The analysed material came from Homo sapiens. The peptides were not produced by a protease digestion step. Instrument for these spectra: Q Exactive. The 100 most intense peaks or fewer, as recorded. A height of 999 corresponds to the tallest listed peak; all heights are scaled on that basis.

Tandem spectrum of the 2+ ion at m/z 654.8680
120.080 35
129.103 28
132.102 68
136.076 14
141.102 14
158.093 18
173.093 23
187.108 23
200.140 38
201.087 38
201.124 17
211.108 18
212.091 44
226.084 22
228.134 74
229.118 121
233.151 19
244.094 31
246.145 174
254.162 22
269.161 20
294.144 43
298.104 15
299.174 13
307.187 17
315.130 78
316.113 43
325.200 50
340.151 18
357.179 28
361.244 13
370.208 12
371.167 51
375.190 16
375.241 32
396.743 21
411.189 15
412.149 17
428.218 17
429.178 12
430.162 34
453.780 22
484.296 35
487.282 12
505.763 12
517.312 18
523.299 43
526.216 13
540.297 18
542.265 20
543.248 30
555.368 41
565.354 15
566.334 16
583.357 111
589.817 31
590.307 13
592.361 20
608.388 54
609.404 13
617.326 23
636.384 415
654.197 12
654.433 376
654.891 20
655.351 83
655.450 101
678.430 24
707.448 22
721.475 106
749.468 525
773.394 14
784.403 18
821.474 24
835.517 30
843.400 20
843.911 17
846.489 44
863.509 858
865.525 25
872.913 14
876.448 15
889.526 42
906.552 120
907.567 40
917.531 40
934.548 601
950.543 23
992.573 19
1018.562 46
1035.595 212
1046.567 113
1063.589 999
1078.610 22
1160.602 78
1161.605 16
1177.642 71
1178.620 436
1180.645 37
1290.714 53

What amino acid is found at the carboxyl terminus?
L/I (leucine or isoleucine).

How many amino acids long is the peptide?
12 residues long.

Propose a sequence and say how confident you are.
{"APRPTIINAENL": "almost certain, 99%"}

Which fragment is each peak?
132.10 y1 | 246.15 y2 | 375.19 y3 | 325.20 b3 | 523.30 b5 | 636.38 b6 | 749.47 b7 | 375.24 b7²⁺ | 863.51 b8 | 934.55 b9 | 1063.59 b10 | 1177.64 b11 | 228.13 y2-H2O | 229.12 y2-NH3 | 357.18 y3-H2O | 428.22 y4-H2O | 542.27 y5-H2O | 543.25 y5-NH3 | 307.19 b3-H2O | 846.49 b8-NH3 | 917.53 b9-NH3 | 1046.57 b10-NH3 | 1160.60 b11-NH3 | 141.10 a2 | 608.39 a6 | 721.48 a7 | 835.52 a8 | 906.55 a9 | 1035.60 a10 | 173.09 int. AE-CO | 201.09 int. AE | 226.08 int. EN-H2O | 244.09 int. EN | 254.16 int. PR | 299.17 int. INA | 315.13 int. NAE | 678.43 int. PRPTII | 1161.61 b11-NH3 M+1

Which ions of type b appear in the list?
b3, b5, b6, b7, b8, b9, b10 and b11.

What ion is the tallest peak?
Identity of m/z 1063.589: b10 - the first 10 residues (APRPTIINAE), charge 1+.

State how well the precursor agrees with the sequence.
By calculation the m/z is 654.8672, which means an error of +1.3 ppm.